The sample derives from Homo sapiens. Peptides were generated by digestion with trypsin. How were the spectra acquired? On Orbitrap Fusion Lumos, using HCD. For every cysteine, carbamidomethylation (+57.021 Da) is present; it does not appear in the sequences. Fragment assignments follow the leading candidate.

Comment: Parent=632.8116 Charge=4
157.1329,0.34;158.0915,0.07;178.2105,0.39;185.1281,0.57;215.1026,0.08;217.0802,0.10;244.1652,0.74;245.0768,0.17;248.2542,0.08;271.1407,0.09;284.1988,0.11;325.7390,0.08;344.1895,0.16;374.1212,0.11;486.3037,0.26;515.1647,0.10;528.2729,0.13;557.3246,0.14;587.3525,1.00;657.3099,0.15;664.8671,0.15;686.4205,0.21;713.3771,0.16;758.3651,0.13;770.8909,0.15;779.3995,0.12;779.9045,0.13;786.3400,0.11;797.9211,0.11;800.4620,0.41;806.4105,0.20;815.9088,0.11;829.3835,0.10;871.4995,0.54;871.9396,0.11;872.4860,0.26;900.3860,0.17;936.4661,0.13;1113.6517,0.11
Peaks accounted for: {"587.3525": "y4", "244.1652": "y2", "185.1281": "b2", "871.4995": "y7", "800.4620": "y6", "157.1329": "a2", "486.3037": "y3", "686.4205": "y5", "806.4105": "y13-NH3 2+", "245.0768": "int(DE)", "900.3860": "b8", "713.3771": "y11-NH3 2+", "657.3099": "b6", "770.8909": "y12-NH3 2+", "664.8671": "y10 2+", "557.3246": "y8 2+", "779.9045": "y12 2+ M+1", "936.4661": "y15 2+", "528.2729": "b5", "779.3995": "y12 2+", "871.9396": "y14 2+", "786.3400": "b7", "374.1212": "int(DEE)", "1113.6517": "y8", "284.1988": "b3", "217.0802": "int(DE-CO)", "215.1026": "int(VD)"}
Leading candidate: LAVDEEENADNNTK(gg)ANVTK(gg)PK (confidence 90%)
Mods: a diglycine remnant of ubiquitin on K14 and a diglycine remnant of ubiquitin on K19
Bonds covered: 15 of 20
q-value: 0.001
From protein: Transferrin receptor protein 1 (TFRC, P02786)
Species: Homo sapiens
Neutral mass: 2527.217 Da
Residues the ladder does not order: L1-A2, D4-E5, D10-N11, N12-T13, P20-K21